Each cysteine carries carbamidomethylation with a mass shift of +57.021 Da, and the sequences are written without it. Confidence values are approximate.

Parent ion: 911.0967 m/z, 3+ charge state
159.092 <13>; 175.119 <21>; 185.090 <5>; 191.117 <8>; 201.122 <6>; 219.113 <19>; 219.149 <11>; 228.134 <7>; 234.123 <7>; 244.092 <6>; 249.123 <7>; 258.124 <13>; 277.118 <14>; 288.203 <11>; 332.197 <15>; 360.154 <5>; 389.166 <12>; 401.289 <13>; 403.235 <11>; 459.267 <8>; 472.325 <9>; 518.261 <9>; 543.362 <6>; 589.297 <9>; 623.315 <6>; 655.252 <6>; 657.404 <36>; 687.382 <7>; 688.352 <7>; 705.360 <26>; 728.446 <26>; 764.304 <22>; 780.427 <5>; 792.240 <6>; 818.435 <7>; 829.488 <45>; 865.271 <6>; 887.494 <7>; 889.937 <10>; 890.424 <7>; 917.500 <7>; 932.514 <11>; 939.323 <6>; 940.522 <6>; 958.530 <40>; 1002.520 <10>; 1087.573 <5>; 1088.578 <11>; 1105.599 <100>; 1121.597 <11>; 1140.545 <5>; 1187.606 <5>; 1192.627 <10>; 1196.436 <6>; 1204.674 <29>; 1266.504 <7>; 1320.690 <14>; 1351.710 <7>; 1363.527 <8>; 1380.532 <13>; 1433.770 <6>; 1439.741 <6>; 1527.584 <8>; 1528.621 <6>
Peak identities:
y1+ 175.12
y2+ 288.20
y3+ 401.29
y4+ 472.33
y5+ 543.36
y6+ 657.40
y7+ 728.45
y8+ 829.49
y9+ 958.53
y10+ 1105.60
y11+ 1204.67
b2+ 219.11
b3+ 332.20
b4+ 403.24
b5+ 518.26
b6+ 589.30
b13+ 1266.50
b14+ 1380.53
y9-H2O+ 940.52
y10-NH3+ 1088.58
a2+ 191.12
internal-DAG 244.09
internal-FE-CO 249.12
internal-FE 277.12
Peptide: FALADAGDGM(+15.99)DDANFVFETANAAILR 0.99
Error: +3.2 ppm
Probably mixed in: WAMLGAAGFVIPEAFNK (2+, m/z 911.47): b2+ 258.12, b3+ 389.17, y6+ 705.36, y7+ 818.44, y10+ 1121.60, y13+ 1320.69, y14+ 1433.77

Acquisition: The sample was sourced from Nicotiana benthamiana. Sample conditions: material: leaf; treatment: biotin labelling; time: 2 h; extract: streptavidin enrichment of biotinylated proteins. Peptides were generated by digestion with trypsin. Fragmentation by HCD; spectra measured on Q Exactive.